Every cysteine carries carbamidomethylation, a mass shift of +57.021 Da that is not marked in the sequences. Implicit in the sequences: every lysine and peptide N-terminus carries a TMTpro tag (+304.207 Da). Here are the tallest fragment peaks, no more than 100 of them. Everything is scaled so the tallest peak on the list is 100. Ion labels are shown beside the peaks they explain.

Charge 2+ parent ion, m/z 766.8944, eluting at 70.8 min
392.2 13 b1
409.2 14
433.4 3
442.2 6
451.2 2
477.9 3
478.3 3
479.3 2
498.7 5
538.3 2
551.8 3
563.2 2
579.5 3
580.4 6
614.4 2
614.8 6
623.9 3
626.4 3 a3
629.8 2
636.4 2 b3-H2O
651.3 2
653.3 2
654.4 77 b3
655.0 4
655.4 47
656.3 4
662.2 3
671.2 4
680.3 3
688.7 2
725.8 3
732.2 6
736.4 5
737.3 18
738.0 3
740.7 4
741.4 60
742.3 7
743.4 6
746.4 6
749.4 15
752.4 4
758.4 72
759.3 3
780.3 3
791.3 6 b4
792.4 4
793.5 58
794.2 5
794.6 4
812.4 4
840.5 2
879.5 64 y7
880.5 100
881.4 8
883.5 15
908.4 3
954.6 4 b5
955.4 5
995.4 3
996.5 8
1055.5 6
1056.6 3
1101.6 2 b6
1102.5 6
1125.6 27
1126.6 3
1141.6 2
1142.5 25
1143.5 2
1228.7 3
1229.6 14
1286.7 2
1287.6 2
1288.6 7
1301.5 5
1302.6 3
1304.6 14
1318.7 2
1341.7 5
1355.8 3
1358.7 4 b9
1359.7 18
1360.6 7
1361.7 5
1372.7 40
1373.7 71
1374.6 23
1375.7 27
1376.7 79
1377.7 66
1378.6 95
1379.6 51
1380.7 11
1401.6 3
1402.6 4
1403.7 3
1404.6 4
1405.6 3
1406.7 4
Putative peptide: SFDHYFGSLR - 0.99
Mods: only the fixed ones
Molecular formula: C65[13C]7H102N16[15N]2O19
Monoisotopic mass: 1531.7744 Da
Precursor error: -0.1 ppm
Matched intensity: 13%
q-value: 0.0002
Source protein: phospholipase C (KY5_5660, A0A291QGJ5)
Taxon: Streptomyces formicae
Order not shown by the fragments: F2-D3, G7-L9

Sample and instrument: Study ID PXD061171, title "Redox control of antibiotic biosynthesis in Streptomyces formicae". The sample was taken from Streptomyces formicae. Recorded for this sample: material: whole-cell biomass; medium: SFM agar; time: 5 days growth. Cleavage enzyme: trypsin. Acquisition details: instrument Orbitrap Eclipse, fragmentation CID. MS2 resolution: low (0.5 m/z tolerance).